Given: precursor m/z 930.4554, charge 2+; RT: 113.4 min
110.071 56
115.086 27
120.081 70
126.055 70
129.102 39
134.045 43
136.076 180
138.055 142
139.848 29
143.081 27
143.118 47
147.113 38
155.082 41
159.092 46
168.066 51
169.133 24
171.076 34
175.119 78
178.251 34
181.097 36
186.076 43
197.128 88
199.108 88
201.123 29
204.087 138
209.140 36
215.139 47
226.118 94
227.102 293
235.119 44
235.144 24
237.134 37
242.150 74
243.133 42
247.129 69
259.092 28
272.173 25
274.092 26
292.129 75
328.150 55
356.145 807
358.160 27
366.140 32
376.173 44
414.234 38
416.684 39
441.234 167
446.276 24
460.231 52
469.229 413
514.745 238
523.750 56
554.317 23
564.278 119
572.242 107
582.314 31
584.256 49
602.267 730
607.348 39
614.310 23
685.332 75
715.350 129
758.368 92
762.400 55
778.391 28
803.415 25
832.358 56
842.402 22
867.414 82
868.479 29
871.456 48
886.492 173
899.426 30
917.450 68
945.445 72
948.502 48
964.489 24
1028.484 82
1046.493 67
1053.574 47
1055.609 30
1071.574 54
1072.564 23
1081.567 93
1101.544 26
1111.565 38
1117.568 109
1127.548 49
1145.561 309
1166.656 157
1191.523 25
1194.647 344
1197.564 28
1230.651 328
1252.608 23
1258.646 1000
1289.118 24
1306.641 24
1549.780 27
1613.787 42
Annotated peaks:
y1+ 134.05
y2+ 247.13
y3+ 376.17
y5+ 602.27
y6+ 715.35
b5+ 572.24
b6+ 685.33
b7+ 832.36
b8+ 945.45
b9+ 1046.49
b9++ 523.75
b10+ 1145.56
b11+ 1258.65
b14+ 1613.79
y3-H2O+ 358.16
y5-H2O+ 584.26
b9-H2O+ 1028.48
b9-H2O++ 514.75
b10-CH4SO+ 1081.57
b10-H2O+ 1127.55
b10-H2O++ 564.28
b11-CH4SO+ 1194.65
b14-CH4SO+ 1549.78
a8+ 917.45
a10+ 1117.57
a11+ 1230.65
int(PEE) 356.15
int(IPEE) 469.23
Sequences that fit:
#1 RGNEDIM[Oxidation]ITVIPEEID, firm
Mods: oxidation on M7
Formula: C78H130N20O30S
Monoisotopic mass: 1858.8982 Da
Precursor mass error: -1.1 ppm
Explained intensity: 58%
Termini: one end was not made by the enzyme

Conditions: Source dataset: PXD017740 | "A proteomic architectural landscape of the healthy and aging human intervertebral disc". Sample: Homo sapiens. Cleavage enzyme: trypsin. Acquired on Orbitrap Fusion Lumos with HCD.